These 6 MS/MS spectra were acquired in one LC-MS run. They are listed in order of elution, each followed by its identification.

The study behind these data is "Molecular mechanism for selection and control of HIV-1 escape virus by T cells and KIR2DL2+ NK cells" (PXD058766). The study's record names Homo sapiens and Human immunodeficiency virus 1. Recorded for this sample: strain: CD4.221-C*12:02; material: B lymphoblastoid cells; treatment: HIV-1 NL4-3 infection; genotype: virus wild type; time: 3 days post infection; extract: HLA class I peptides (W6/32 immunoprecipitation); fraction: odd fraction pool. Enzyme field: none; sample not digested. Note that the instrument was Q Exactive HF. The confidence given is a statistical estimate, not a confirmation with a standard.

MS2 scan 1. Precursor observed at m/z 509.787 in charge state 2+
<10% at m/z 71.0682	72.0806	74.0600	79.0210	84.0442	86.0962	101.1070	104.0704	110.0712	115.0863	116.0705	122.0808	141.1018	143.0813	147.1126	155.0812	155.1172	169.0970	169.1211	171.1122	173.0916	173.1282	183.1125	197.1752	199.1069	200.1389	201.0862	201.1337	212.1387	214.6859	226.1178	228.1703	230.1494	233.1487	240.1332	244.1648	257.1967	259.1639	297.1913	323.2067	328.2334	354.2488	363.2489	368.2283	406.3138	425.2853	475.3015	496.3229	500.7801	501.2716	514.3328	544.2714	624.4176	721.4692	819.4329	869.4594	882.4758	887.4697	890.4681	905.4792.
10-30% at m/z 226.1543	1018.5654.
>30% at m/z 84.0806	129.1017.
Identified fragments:
m/z 233.1487: y2
m/z 544.2714: y5
m/z 819.4329: y7
m/z 890.4681: y8
m/z 200.1389: b2
m/z 475.3015: b4
m/z 887.4697: b8
m/z 183.1125: b2-17
m/z 869.4594: b8-18
m/z 101.1070: a1
m/z 500.7801: precursor-18^2
m/z 501.2716: precursor-17^2
m/z 1018.5654: precursor
m/z 74.0600: T immonium
m/z 84.0806: K-17 immonium
m/z 86.0962: L/I immonium
m/z 110.0712: H immonium
Peptide candidates:
1) KAFKHSSTL (probable)

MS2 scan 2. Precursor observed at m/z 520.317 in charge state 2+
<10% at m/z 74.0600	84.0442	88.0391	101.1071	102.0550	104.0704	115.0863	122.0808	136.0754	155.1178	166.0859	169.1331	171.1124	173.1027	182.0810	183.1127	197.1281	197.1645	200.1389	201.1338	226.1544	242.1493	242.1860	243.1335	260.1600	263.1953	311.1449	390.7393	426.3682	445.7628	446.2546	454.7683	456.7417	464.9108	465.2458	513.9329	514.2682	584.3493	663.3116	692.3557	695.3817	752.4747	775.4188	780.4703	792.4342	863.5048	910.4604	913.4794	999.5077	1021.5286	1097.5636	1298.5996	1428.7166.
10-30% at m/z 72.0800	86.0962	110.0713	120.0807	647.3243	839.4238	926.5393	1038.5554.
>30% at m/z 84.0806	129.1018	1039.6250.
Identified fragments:
m/z 260.1600: y2
m/z 171.1124: b2
m/z 584.3493: b5
m/z 780.4703: b7
m/z 390.7393: b7^2
m/z 454.7683: b8^2
m/z 242.1493: y2-18
m/z 243.1335: y2-17
m/z 445.7628: b8-18^2
m/z 446.2546: b8-17^2
m/z 752.4747: a7
m/z 1039.6250: precursor
m/z 72.0800: V immonium
m/z 84.0442: E-18 immonium
m/z 84.0806: K-17 immonium
m/z 86.0962: L/I immonium
m/z 101.1071: K immonium
m/z 102.0550: E immonium
Peptide candidates:
1) VAREKPVQL (probable)

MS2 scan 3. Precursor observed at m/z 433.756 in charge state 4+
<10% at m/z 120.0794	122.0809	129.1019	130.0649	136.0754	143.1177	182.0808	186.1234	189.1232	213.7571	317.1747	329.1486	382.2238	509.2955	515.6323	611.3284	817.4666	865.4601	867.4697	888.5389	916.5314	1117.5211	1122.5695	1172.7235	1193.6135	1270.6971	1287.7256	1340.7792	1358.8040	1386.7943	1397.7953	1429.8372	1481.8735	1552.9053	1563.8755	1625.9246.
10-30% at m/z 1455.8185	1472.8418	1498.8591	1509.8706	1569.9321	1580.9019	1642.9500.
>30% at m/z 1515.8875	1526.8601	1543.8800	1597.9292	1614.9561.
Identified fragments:
m/z 189.1232: y2
m/z 817.4666: b7
m/z 916.5314: b8
m/z 1172.7235: b10
m/z 1358.8040: b11
m/z 1472.8418: b12
m/z 1543.8800: b13
m/z 1642.9500: b14
m/z 120.0794: b3-18^2
m/z 1455.8185: b12-17
m/z 1526.8601: b13-17
m/z 1625.9246: b14-17
m/z 888.5389: a8
m/z 1515.8875: a13
m/z 1614.9561: a14
Peptide candidates:
1) AGKKRFEVKKWNAVA (secure)

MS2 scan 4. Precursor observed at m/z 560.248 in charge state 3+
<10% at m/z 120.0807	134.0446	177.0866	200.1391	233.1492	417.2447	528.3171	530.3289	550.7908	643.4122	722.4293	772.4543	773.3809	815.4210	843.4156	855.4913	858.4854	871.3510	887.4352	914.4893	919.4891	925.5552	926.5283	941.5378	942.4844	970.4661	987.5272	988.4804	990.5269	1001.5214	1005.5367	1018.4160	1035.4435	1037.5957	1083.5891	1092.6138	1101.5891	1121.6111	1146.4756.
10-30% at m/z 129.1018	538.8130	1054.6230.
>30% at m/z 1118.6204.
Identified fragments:
m/z 134.0446: y1
m/z 871.3510: b8
m/z 1018.4160: b9
m/z 1146.4756: b10
m/z 120.0807: F immonium
Peptide candidates:
1) HSM[Oxidation]YHGAAFQLTQGD (probable)
Looks chimeric with: KAM[Oxidation]ELIREL (2+), giving b2 200.1391, y3 417.2447, y4 530.3289, y5 643.4122, y6 772.4543, b7 858.4854, y7 919.4891, b8 987.5272, y8 990.5269

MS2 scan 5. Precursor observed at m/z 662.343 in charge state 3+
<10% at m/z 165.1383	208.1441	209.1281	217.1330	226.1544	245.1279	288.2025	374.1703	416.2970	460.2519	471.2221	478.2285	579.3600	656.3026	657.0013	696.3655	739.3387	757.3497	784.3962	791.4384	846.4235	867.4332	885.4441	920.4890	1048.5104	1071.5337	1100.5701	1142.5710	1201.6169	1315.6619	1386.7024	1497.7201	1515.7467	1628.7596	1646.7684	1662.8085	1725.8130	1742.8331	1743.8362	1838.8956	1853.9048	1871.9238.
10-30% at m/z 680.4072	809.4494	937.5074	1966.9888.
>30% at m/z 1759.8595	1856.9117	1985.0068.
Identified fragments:
m/z 288.2025: y2
m/z 416.2970: y3
m/z 579.3600: y4
m/z 680.4072: y5
m/z 809.4494: y6
m/z 937.5074: y7
m/z 1100.5701: y8
m/z 1201.6169: y9
m/z 1315.6619: y10
m/z 1386.7024: y11
m/z 1515.7467: y12
m/z 1662.8085: y13
m/z 1759.8595: y14
m/z 1856.9117: y15
m/z 226.1544: b2
m/z 784.3962: b7
m/z 885.4441: b8
m/z 1048.5104: b9
m/z 1853.9048: b15
m/z 791.4384: y6-18
m/z 920.4890: y7-17
m/z 460.2519: y7-18^2
m/z 1497.7201: y12-18
m/z 1742.8331: y14-17
m/z 1838.8956: y15-18
m/z 208.1441: b2-18
m/z 209.1281: b2-17
m/z 867.4332: b8-18
m/z 1985.0068: precursor
m/z 217.1330: internal PF-28
m/z 245.1279: internal PF
m/z 374.1703: internal PFE
m/z 471.2221: internal PPFE
m/z 656.3026: internal PPFEAN
m/z 1743.8362: y14-17 13C
Peptide candidates:
1) KPPFEANTYQETYKRI (secure)

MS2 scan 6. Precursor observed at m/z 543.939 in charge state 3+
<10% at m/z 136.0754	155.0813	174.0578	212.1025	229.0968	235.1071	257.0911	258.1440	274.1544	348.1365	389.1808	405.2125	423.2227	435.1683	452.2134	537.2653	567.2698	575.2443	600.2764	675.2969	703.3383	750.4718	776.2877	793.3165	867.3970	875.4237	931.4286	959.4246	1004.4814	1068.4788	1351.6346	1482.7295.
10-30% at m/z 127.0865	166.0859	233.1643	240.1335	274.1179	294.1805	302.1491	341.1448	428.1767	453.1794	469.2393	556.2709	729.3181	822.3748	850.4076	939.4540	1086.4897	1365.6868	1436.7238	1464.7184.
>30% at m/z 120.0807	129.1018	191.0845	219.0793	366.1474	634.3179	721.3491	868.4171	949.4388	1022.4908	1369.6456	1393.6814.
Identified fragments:
m/z 166.0859: y1
m/z 949.4388: y9
m/z 1369.6456: y12
m/z 1482.7295: y13
m/z 1393.6814: b12
m/z 1464.7184: b13
m/z 931.4286: y9-18
m/z 1351.6346: y12-18
m/z 850.4076: b7-17
m/z 233.1643: a2
m/z 1365.6868: a12
m/z 1436.7238: a13
m/z 120.0807: F immonium
m/z 136.0754: Y immonium
Peptide candidates:
1) FIYTREGRPSGEAF (probable)
Looks chimeric with: M[Oxidation]AFSPNEKF (2+), giving b2 219.0793, y2 294.1805, b3 366.1474, y3 423.2227, b4 453.1794, y4 537.2653, y5 634.3179, y6 721.3491, b7 793.3165, y7 868.4171, y8 939.4540